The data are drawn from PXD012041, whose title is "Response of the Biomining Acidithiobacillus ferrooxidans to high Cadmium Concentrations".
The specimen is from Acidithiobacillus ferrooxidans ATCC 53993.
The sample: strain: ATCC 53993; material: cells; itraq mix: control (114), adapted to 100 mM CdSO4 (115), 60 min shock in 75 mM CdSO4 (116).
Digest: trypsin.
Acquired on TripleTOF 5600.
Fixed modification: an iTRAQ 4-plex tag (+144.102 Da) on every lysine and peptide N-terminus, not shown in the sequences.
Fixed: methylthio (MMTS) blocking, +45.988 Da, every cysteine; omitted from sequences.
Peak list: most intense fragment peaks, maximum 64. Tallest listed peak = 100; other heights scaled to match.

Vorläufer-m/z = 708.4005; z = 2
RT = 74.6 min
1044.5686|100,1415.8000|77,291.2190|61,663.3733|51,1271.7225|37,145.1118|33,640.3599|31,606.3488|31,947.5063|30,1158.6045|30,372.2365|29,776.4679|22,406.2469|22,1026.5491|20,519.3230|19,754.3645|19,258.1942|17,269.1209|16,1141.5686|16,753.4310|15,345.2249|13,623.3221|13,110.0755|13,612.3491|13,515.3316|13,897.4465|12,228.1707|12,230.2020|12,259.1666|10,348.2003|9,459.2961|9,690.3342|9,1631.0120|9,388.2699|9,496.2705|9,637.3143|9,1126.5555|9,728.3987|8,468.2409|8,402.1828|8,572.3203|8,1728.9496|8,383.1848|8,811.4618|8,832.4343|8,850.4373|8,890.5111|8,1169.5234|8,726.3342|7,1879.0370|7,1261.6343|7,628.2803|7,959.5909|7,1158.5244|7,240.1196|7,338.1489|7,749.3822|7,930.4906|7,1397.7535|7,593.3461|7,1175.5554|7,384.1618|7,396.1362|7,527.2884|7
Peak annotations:
230.2020  a1
258.1942  b1
291.2190  y1
372.2365  b2
406.2469  y2
519.3230  y3
606.3488  y4
623.3221  b5-NH3
640.3599  b5
663.3733  y5
753.4310  b6
776.4679  y6
890.5111  y7
930.4906  y8-NH3
1044.5686  y9
1158.6045  y10
First choice: INPGNIGSLDK, 0.99
Modifications: only the fixed ones
Calculated monoisotopic mass: 1414.8024 Da
Precursor mass error: -11.2 ppm
Bonds covered: 9 of 10
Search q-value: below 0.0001
Protein match: 4-hydroxy-3-methylbut-2-en-1-yl diphosphate synthase (flavodoxin) (ispG, B5EJF3)
Protein positions: 107-117
Taxon: Acidithiobacillus ferrooxidans
Observed mass: 1414.786 Da
Order not shown by the fragments: P3-G4